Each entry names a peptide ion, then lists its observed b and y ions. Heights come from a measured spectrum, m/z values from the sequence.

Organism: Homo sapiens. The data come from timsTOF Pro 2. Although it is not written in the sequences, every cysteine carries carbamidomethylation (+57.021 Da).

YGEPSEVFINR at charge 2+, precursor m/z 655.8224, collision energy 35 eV
961.510:100.0(y8) 864.457:48.2(y7) 350.135:34.5(b3) 549.314:30.6(y4) 289.162:28.9(y2) 648.383:28.3(y5) 534.219:26.0(b5) 777.425:23.9(y6)
221.092:20.0(b2) 1147.574:15.8(y10) 402.246:12.9(y3) 762.330:12.6(b7) 447.187:8.8(b4) 1090.553:7.8(y9) 909.399:7.0(b8)

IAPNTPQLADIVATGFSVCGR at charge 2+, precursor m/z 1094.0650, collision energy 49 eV
578.271:100.0(y5) 497.272:81.4(b5) 1053.515:76.5(y10) 1352.663:76.5(y13) 1304.721:75.5(b13) 232.140:72.6(y2) 392.171:66.7(y3) 1021.531:61.8(b10)
906.504:58.8(b9) 782.361:52.9(y7) 1281.626:52.9(y12) 954.446:48.0(y9) 1134.615:46.1(b11) 1465.747:46.1(y14) 835.467:44.1(b8) 883.409:44.1(y8)
1690.858:44.1(y16) 1166.599:43.1(y11) 1593.805:43.1(y15) 722.383:35.3(b7) 594.325:29.4(b6)

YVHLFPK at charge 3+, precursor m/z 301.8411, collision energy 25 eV
321.192:100.0(y5++) 391.234:65.2(y3) 370.726:63.9(y6++) 513.282:48.5(b4) 400.198:35.7(b3) 504.318:26.0(y4) 244.166:24.7(y2) 641.377:21.1(y5)

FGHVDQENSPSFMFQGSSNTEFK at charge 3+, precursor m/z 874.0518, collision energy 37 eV
869.400:100.0(y8) 673.294:60.7(b12++) 803.864:49.8(y14++) 1144.527:45.7(y10) 927.396:36.7(b8) 342.156:35.8(b3) 813.353:35.8(b7) 725.346:35.1(y6)
997.458:34.5(y9) 507.717:31.3(b9++) 638.287:30.3(y11++) 755.338:30.3(y13++) 847.380:28.4(y15++) 812.348:27.8(b14++) 876.378:27.5(b15++) 812.378:27.1(y7)
738.814:25.9(b13++) 499.233:24.9(y9++) 684.310:24.3(b6) 638.314:23.3(y5) 524.271:22.7(y4) 904.401:21.4(y16++) 441.224:21.1(b4) 1014.428:20.1(b9)
968.923:18.5(y17++) 904.888:17.9(b16++) 556.251:16.6(b5) 1345.581:16.3(b12) 1237.521:16.0(b22++) 572.767:15.6(y10++) 1509.668:15.6(y13) 1422.636:13.1(y12)
423.224:12.1(y3) 1198.512:10.9(b11) 1476.621:10.9(b13) 1275.567:7.3(y11)

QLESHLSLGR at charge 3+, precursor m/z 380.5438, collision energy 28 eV
545.341:100.0(y5) 682.399:39.9(y6) 432.257:39.6(y4) 345.224:39.3(y3) 341.703:28.7(y6++) 769.432:21.1(y7) 898.474:17.5(y8) 385.219:11.2(y7++)

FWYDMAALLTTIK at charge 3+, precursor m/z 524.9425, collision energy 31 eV
361.245:100.0(y3) 612.245:87.8(b4) 743.286:80.2(b5) 575.376:45.0(y5) 885.360:44.3(b7) 759.497:42.0(y7) 688.460:32.1(y6) 462.292:30.5(y4)
830.535:29.8(y8) 814.323:25.2(b6)

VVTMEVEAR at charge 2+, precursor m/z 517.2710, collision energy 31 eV
835.398:100.0(y7) 734.350:39.5(y6) 603.310:29.9(y5) 474.267:13.2(y4) 375.199:12.4(y3) 431.232:9.8(b4) 300.192:8.9(b3) 246.156:8.7(y2)
934.466:6.8(y8) 560.275:4.8(b5) 859.423:4.1(b8) 659.343:1.9(b6)

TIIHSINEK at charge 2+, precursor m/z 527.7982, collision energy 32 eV
908.484:100.0(b8) 390.198:91.7(y3) 590.314:89.0(y5) 727.373:75.2(y6) 840.457:60.5(y7) 552.314:48.6(b5) 779.441:44.9(b7) 465.282:19.3(b4)

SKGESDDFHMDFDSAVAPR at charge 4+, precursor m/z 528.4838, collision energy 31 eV
442.277:100.0(y4) 625.243:98.2(b11++) 600.346:86.0(y6) 502.209:84.3(b9++) 855.365:62.9(y15++) 360.146:52.4(b7++) 756.291:49.8(b13++) 835.325:45.8(b15++)
272.172:45.0(y2) 698.777:43.7(b12++) 799.807:37.1(b14++) 715.373:34.9(y7) 1003.412:31.0(b9) 489.230:29.2(b5) 513.314:28.4(y5) 866.353:25.8(b8)
343.209:23.1(y3) 489.238:22.3(y9++) 402.198:11.8(b4) 719.284:9.6(b7)

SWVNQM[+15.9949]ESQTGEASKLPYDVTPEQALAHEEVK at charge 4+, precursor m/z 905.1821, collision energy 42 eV
274.119:100.0(b2) 512.775:86.1(y9++) 1206.108:84.1(y22++) 448.745:79.5(y8++) 625.822:78.8(y11++) 913.452:76.8(y16++) 641.325:66.2(y5) 725.880:64.3(y13++)
896.912:61.6(b16++) 978.399:61.6(b8) 896.484:60.9(y8) 1184.542:59.6(b21++) 1106.457:58.3(b9) 373.187:54.3(b3) 840.370:54.3(b15++) 1134.018:53.0(b20++)
712.362:51.7(y6) 1351.685:46.4(y12) 825.446:42.4(y7) 1207.505:42.4(b10) 504.266:41.7(y4) 1250.638:41.7(y11) 891.367:39.7(b7) 969.994:37.7(y17++)
615.289:35.8(b5) 762.324:34.4(b6) 1502.216:34.4(y27++) 1153.585:29.2(y10) 487.230:27.8(b4) 1024.542:25.8(y9) 1364.177:24.5(y25++)

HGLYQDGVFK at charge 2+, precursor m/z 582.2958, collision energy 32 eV
870.410:100.0(b8) 969.504:100.0(y8) 450.271:93.5(y4) 693.357:75.3(y6) 771.342:74.0(b7) 714.321:68.8(b6) 1017.479:62.4(b9) 1026.526:52.0(y9)
471.235:35.1(b4)

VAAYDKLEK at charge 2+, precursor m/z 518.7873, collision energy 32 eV
937.499:100.0(y8) 866.462:63.5(y7) 795.425:41.1(y6) 517.334:34.3(y4) 389.239:33.8(y3) 632.361:29.7(y5) 276.155:24.2(y2) 761.419:10.5(b7)

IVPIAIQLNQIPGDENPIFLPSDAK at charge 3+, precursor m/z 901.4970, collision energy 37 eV
517.262:100.0(y5) 1203.746:79.3(b11) 750.372:60.1(y14++) 630.346:57.6(y6) 777.414:38.9(y7) 735.476:37.4(b7) 607.418:36.4(b6) 494.279:35.4(y9++)
987.551:35.4(y9) 1090.662:32.8(b10) 615.822:30.8(y11++) 890.498:29.8(y8) 962.603:17.2(b9) 1101.594:5.1(y10)